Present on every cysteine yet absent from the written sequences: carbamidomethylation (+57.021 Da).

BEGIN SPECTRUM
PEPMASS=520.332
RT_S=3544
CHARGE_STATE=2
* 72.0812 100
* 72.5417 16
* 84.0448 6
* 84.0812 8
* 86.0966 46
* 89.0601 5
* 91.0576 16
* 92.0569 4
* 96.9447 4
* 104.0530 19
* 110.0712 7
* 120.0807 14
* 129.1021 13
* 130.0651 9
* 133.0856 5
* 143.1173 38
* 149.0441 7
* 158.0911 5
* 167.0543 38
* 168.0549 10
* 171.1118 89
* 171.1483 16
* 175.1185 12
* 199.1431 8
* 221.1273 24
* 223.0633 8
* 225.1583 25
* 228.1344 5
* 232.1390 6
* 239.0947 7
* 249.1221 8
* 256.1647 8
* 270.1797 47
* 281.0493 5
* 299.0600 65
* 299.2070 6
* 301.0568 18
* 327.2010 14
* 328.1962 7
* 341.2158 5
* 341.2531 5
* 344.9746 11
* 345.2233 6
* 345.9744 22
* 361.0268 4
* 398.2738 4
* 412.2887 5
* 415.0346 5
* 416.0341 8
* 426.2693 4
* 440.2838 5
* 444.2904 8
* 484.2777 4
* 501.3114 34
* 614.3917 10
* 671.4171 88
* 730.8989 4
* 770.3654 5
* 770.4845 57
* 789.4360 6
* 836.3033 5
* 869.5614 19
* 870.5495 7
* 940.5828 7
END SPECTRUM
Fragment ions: imm(V) (72.0812) | imm(L/I) (86.0966) | a2 (143.1173) | y1-NH3 (158.0911) | b2 (171.1118) | int VV-CO (171.1483) | y1 (175.1185) | int VV (199.1431) | int GIG (228.1344) | y2 (232.1390) | int VVG (256.1647) | b3 (270.1797) | int AVVG (327.2010) | y3-NH3 (328.1962) | y3 (345.2233) | a5 (398.2738) | b5 (426.2693) | y4 (444.2904) | y5 (501.3114) | y6 (614.3917) | y7 (671.4171) | y8 (770.4845) | y10 (940.5828)
Match: VAVVGIGVLGR
Reliability: 0.99
PTMs: none
Formula: C47H86N14O12
Theoretical neutral mass: 1038.6550 Da
Backbone bonds with an ion: 10 of 10
Taxon: Nitrospira moscoviensis
Neutral mass: 1038.649 Da

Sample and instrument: Taxon: Nitrospira moscoviensis. Cleavage enzyme: trypsin. Spectra from Q Exactive.